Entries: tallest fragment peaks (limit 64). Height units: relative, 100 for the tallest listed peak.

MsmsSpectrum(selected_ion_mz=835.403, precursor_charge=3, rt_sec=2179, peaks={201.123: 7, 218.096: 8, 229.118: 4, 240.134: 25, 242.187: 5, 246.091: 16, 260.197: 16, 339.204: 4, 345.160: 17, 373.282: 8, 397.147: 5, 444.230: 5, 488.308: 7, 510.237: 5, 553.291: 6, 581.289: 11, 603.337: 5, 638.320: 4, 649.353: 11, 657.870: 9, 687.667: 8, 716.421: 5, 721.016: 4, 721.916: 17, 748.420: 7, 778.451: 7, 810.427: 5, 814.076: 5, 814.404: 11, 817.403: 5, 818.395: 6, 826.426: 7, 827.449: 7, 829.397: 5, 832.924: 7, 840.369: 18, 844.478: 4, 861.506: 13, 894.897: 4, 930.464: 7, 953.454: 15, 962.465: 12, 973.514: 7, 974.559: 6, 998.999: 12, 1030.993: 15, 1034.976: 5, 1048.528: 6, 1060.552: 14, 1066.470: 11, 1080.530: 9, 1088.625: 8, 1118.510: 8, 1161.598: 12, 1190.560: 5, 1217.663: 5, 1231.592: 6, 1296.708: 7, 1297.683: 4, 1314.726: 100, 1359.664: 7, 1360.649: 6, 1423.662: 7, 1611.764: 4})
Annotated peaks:
201.12  DL-CO internal
218.10  a2
229.12  DL internal
242.19  y2-H2O
246.09  b2
260.20  y2
345.16  b3
373.28  y3
397.15  HGSD internal
444.23  b4
488.31  y4
553.29  a5
581.29  b5
603.34  y5
716.42  y6
814.08  prec-CH4SO 3+
814.40  prec-CH4SO 3+ 13C
827.45  y7-NH3
829.40  prec-H2O 3+
832.92  y14 2+
840.37  b8
844.48  y7
894.90  b16 2+
930.46  y17-CH4SO 2+
953.45  b9
962.47  y17 2+
973.51  y8
999.00  y18-CH4SO 2+
1030.99  y18 2+
1048.53  y19-CH4SO 2+
1060.55  y9
1066.47  b19 2+
1080.53  y19 2+
1161.60  y10
1359.66  y12-CH4SO
1423.66  y12
ID: AC(pam)VVHGSDLKDM(ox)TSEQLDDILK [favoured, 75%]
Observed mass: 2503.187 Da

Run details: Sample: Homo sapiens. Sample conditions: strain: HEK-293T; material: cells; genotype: Flag-CDK4 overexpression; treatment: anti-Flag immunoprecipitation; time: 48 h after transfection; extract: Flag M2-agarose pull-down, SDS-PAGE. Peptides were generated by digestion with trypsin. The spectra come from Orbitrap Fusion Lumos, and fragmentation was by HCD.